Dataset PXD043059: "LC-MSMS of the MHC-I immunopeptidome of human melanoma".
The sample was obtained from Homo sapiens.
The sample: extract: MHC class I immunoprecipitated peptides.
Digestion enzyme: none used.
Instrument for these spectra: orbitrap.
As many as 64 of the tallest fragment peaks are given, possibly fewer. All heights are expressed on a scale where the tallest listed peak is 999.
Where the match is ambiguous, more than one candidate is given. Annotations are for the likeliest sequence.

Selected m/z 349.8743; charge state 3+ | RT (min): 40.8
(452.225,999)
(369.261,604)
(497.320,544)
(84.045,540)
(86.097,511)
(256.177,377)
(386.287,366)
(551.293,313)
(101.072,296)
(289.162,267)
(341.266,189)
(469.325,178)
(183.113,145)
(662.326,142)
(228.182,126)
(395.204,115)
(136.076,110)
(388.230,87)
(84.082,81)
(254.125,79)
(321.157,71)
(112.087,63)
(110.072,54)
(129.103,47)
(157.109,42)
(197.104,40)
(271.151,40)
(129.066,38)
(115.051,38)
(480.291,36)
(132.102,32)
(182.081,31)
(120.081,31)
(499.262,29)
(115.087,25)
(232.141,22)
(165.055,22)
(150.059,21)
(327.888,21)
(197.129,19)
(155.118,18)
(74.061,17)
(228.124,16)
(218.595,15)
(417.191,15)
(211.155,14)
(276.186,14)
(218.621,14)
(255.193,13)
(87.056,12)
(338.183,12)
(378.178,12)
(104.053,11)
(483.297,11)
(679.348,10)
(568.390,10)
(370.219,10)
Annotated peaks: {"182.081": "y1 +Y", "338.183": "y2 +R", "395.204": "y3 +G", "452.225": "y4 +G", "551.293": "y5 +V", "679.348": "y6 +Q", "256.177": "b2 +RV", "369.261": "b3 +L", "497.320": "b4 +Q", "321.157": "y2-NH3", "378.178": "y3-NH3", "662.326": "y6-NH3", "120.081": "b2-NH3++", "480.291": "b4-NH3", "228.182": "a2", "341.266": "a3", "469.325": "a4", "87.056": "internal GG-CO", "115.051": "internal GG", "271.151": "internal GGR", "370.219": "internal VGGR", "84.045": "immonium Q-NH3", "86.097": "immonium L/I", "101.072": "immonium Q", "112.087": "immonium R-NH3", "136.076": "immonium Y"}
Suggested sequence: RVLQVGGRY 99%
Mods: none | Elemental formula: C46H78N16O12 | Monoisotopic mass: 1046.5985 Da | Error: +2.4 ppm | Intensity explained: 77% | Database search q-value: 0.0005 | From protein: eEF1A lysine and N-terminal methyltransferase (METTL13, Q8N6R0) | Protein positions: 148-156 | Organism: Homo sapiens | Measured neutral mass: 1046.601 Da | Order not fixed by the main ion series: R1-V2